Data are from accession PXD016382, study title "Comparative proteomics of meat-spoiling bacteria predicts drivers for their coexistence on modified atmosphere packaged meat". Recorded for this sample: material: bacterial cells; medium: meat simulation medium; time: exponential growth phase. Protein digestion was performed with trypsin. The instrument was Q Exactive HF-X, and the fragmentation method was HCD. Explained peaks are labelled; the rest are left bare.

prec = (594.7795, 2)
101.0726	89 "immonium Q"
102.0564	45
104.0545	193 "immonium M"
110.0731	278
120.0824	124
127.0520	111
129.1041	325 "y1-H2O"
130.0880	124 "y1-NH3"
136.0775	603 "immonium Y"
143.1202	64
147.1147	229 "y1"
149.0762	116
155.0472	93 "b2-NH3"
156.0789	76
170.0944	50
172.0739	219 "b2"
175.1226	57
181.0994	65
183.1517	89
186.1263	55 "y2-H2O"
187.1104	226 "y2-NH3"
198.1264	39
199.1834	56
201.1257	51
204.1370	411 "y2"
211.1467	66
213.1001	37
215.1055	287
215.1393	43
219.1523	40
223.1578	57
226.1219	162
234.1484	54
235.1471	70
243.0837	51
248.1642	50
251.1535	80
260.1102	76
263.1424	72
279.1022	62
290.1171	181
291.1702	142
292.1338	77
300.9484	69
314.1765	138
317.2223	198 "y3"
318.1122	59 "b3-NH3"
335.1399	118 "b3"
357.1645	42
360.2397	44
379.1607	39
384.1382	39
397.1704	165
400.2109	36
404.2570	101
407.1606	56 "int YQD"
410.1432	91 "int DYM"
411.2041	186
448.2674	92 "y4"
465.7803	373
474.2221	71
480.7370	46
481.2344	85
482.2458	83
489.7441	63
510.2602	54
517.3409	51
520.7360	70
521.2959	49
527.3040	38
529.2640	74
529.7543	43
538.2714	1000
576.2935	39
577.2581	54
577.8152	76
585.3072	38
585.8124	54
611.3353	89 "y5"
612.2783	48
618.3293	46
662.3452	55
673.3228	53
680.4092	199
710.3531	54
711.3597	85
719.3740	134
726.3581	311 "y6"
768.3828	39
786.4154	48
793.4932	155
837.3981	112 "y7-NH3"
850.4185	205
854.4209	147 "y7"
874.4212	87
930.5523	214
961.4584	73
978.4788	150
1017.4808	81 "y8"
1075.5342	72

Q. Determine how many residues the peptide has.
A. Peptide length = 10 residues.

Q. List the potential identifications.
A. GNYQDYMIGK
Confidence in the match: very strong, 99%

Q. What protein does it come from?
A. ABC-F family ATP-binding cassette domain-containing protein (KII88_07910, A0AB35G1C3, Leuconostoc gelidum), residues 238 to 247; number of other genes with the same peptide: 2.